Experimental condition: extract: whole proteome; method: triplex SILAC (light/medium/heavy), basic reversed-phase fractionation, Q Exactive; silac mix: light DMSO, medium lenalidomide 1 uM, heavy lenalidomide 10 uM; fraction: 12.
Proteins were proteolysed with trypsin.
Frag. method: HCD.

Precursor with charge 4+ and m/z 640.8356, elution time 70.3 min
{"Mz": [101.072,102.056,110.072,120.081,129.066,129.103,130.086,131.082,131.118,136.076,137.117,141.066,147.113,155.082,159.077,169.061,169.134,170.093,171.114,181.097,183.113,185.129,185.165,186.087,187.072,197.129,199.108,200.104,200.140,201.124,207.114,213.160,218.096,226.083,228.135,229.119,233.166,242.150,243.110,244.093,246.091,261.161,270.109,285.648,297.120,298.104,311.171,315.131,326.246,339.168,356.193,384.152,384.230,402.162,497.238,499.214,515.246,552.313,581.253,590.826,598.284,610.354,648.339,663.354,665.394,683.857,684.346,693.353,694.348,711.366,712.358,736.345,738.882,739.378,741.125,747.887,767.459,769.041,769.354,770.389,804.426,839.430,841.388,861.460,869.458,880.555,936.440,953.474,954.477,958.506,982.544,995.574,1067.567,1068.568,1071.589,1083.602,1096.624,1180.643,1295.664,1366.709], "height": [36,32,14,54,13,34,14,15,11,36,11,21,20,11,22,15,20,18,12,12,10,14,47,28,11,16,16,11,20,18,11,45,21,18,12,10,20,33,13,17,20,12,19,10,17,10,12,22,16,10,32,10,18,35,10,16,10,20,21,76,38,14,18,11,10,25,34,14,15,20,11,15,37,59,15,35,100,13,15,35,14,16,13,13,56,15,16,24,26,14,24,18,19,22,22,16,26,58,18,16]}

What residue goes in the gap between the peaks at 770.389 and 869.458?
A difference of 99.069 is observed; it matches valine (V), residue mass 99.068.

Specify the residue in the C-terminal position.
K, that is, lysine.

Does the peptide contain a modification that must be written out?
Yes. Modification(s): carbamidomethylation on C18.

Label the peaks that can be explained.
imm. Q 101.072, imm. E 102.056, imm. F 120.081, y1-H2O+ 129.103, y1-NH3+ 130.086, a2+ 131.082, b2-H2O+ 141.066, y1+ 147.113, b2+ 159.077, internal PV-CO 169.134, internal PT-CO 171.114, internal PT-H2O 181.097, internal VL-CO 185.165, internal AD 187.072, internal PV 197.129, internal PT 199.108, internal QA 200.104, internal NI-CO 200.140, internal VL 213.160, internal EN-H2O 226.083, internal NI 228.135, internal LQ 242.150, internal QN 243.110, internal EN 244.093, b3-H2O+ 270.109, internal NPV 311.171, internal QAD 315.131, internal LQN 356.193, b4-H2O+ 384.152, b4+ 402.162, b5+ 499.214, internal PVLQN 552.313, b6-NH3+ 581.253, y10++ 590.826, b6+ 598.284, y5+ 610.354, y11++ 648.339, y12++ 683.857, b7-H2O+ 693.353, b7-NH3+ 694.348, b7+ 711.366, y13-H2O++ 738.882, y13-NH3++ 739.378, y13++ 747.887, y6+ 770.389, y14++ 804.426, b8+ 839.430, y15++ 861.460, y7+ 869.458, b9-NH3+ 936.440, b9+ 953.474, b9+ isotope 954.477, y8+ 982.544, y9+ 1083.602, y10+ 1180.643, y11+ 1295.664, y12+ 1366.709

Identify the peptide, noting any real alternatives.
ASENPVLQNIQADPTIVC[Carbamidomethyl]TSFKK - 0.99

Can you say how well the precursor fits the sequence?
The calculated value is m/z 640.8323, and the resulting error is +5.1 ppm.

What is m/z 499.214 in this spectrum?
For m/z 499.214, the assignment is b5+: the first 5 residues (ASENP), charge 1+.

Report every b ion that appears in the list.
b2, b4, b5, b6, b7, b8 and b9.